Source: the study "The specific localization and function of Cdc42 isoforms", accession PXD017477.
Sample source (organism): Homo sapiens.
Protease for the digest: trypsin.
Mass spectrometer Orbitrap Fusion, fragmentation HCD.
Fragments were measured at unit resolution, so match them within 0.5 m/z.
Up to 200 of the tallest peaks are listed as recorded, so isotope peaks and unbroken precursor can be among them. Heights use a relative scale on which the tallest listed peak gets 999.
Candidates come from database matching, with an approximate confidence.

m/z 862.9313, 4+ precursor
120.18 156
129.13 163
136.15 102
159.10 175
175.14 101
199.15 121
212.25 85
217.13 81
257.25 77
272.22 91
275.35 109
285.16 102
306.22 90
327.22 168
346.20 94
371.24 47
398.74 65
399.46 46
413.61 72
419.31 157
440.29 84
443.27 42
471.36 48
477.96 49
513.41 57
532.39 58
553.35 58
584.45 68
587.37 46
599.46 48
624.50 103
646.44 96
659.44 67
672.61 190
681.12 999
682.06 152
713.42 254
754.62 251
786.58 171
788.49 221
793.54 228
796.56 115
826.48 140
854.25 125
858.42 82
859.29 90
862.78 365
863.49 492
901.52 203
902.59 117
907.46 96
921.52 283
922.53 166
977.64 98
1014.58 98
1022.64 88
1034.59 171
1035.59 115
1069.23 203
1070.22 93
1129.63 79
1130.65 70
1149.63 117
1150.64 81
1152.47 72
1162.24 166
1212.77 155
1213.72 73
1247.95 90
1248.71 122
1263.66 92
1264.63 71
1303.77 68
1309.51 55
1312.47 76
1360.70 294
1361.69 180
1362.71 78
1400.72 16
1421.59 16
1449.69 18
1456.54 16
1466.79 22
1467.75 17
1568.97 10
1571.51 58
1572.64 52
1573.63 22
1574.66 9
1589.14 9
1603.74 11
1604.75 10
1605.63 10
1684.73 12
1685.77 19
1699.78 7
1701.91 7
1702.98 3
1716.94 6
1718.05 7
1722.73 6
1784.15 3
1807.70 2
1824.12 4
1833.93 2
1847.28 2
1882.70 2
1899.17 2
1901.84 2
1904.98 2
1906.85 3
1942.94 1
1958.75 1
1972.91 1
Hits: {"HFGELEIQATWYEKLHEWEDALVAYDKK": 0.99}
Formula: C161H230N38O47
Calculated mass: 3447.6776 Da
Backbone bonds with an ion: 17 of 27
From protein: Serine/threonine-protein kinase mTOR (MTOR, P42345)
Residues: 1439-1466
Species: Homo sapiens
Measured neutral mass: 3447.696 Da
Fragment assignments: 120.18 (imm. F), 129.13 (y1-H2O), 136.15 (imm. Y), 159.10 (imm. W), 275.35 (y2), 285.16 (b2), 413.61 (b7²⁺), 443.27 (a4), 471.36 (b4), 477.96 (b8²⁺), 513.41 (b9²⁺), 553.35 (y4), 584.45 (b5), 624.50 (y5), 713.42 (b6), 826.48 (b7), 859.29 (y14²⁺), 907.46 (y8), 1022.64 (y9), 1069.23 (y17²⁺), 1149.63 (b18²⁺), 1162.24 (y18²⁺), 1212.77 (y19²⁺), 1247.95 (y20²⁺), 1466.79 (y12), 1467.75 (y12+i), 1716.94 (y14), 1718.05 (y14+i)